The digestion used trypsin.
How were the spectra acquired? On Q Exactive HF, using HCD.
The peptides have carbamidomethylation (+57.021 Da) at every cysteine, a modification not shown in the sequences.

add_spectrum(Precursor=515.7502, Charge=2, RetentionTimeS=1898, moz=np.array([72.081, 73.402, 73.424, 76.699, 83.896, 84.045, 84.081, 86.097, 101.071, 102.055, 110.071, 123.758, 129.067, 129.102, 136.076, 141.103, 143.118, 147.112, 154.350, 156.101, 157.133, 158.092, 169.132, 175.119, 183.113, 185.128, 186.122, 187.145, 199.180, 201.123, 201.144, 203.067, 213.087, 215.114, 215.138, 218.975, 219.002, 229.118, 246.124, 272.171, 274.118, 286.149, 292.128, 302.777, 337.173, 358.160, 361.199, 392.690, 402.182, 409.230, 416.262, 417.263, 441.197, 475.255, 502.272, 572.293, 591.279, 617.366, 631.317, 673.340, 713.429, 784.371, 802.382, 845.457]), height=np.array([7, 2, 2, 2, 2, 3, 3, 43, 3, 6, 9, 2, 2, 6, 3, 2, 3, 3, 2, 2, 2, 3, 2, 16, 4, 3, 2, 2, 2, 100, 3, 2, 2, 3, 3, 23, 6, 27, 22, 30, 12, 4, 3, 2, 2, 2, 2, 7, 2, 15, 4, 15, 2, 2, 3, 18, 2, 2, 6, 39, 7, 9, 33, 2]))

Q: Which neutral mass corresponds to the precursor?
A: Multiplying (m/z − 1.00728) by 2 gives a neutral mass of 1029.486 Da.

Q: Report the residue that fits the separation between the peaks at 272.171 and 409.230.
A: Subtraction gives 137.059, which matches the residue mass of histidine (H) (137.059).

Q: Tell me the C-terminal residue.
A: Arginine [R].

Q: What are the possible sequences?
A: {"DLETYHPR": "99%"}

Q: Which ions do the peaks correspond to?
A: 84.045 (imm(E-H2O)), 86.097 (imm(L/I)), 102.055 (imm(E)), 110.071 (imm(H)), 136.076 (imm(Y)), 158.092 (y1-NH3), 175.119 (y1), 201.123 (a2), 229.118 (b2), 272.171 (y2), 337.173 (y5++), 358.160 (b3), 392.690 (y6-H2O++), 409.230 (y3), 441.197 (b4-H2O), 572.293 (y4), 673.340 (y5), 784.371 (y6-H2O), 802.382 (y6)

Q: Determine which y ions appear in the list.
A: y1, y2, y3, y4, y5 and y6.